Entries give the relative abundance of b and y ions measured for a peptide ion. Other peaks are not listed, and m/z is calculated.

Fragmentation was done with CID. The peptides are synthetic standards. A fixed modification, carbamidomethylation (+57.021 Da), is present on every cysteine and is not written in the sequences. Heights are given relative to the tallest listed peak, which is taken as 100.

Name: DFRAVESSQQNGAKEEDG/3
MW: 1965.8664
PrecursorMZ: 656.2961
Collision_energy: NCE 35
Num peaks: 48
191.07 4 y2+
210.11 1 b3++
245.62 1 b4++
263.10 1 b2+
295.16 1 b5++
320.11 2 y3+
353.16 2 y7++
359.68 1 b6++
403.20 1 b7++
410.18 1 y8++
419.20 2 b3+
446.71 4 b8++
449.15 13 y4+
474.21 6 y9++
490.24 3 b4+
510.74 9 b9++
538.24 4 y10++
574.77 16 b10++
577.25 14 y5+
589.31 12 b5+
625.27 60 y12++
631.79 100 b11++
648.28 21 y6+
660.30 1 b12++
689.79 5 y13++
695.82 20 b13++
705.30 15 y7+
718.35 11 b6+
739.32 9 y14++
759.87 18 b14++
774.84 3 y15++
805.38 5 b7+
819.35 14 y8+
824.39 31 b15++
852.89 2 y16++
888.91 89 b16++
892.42 6 b8+
926.43 2 y17++
946.42 7 b17++
947.41 9 y9+
1020.47 5 b9+
1075.47 2 y10+
1148.53 2 b10+
1162.50 1 y11+
1262.58 1 b11+
1319.60 1 b12+
1390.63 1 b13+
1477.64 1 y14+

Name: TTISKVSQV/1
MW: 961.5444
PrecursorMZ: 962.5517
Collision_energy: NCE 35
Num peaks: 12
316.19 1 b3+
333.18 1 y3+
403.22 9 b4+
432.25 2 y4+
531.31 30 b5+
560.34 11 y5+
630.38 100 b6+
647.37 17 y6+
717.41 29 b7+
760.46 7 y7+
845.47 71 b8+
861.50 1 y8+

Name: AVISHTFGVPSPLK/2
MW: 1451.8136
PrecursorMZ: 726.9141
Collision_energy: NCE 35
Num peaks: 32
260.20 1 y2+
284.20 2 b3+
349.22 1 y7++
357.25 15 y3+
371.23 3 b4+
444.28 4 y4+
456.75 1 b9++
473.27 1 y9++
505.28 1 b10++
508.29 7 b5+
541.33 100 y5+
541.80 100 y10++
585.32 30 y11++
597.32 1 b12++
609.34 21 b6+
640.40 8 y6+
641.86 47 y12++
653.86 1 b13++
691.40 5 y13++
697.42 28 y7+
756.40 9 b7+
813.43 12 b8+
844.49 36 y8+
912.49 80 b9+
945.54 51 y9+
1009.55 2 b10+
1082.60 22 y10+
1096.58 10 b11+
1169.63 25 y11+
1193.63 1 b12+
1282.72 6 y12+
1306.72 9 b13+

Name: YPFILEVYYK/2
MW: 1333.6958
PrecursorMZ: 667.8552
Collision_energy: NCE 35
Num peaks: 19
261.12 13 b2+
310.18 5 y2+
407.72 1 y6++
408.19 16 b3+
473.24 10 y3+
521.28 15 b4+
537.80 7 y8++
572.31 14 y4+
586.32 100 y9++
634.36 9 b5+
701.35 27 y5+
763.40 6 b6+
814.43 86 y6+
862.47 7 b7+
927.52 43 y7+
1025.53 9 b8+
1074.59 58 y8+
1171.64 10 y9+
1188.60 5 b9+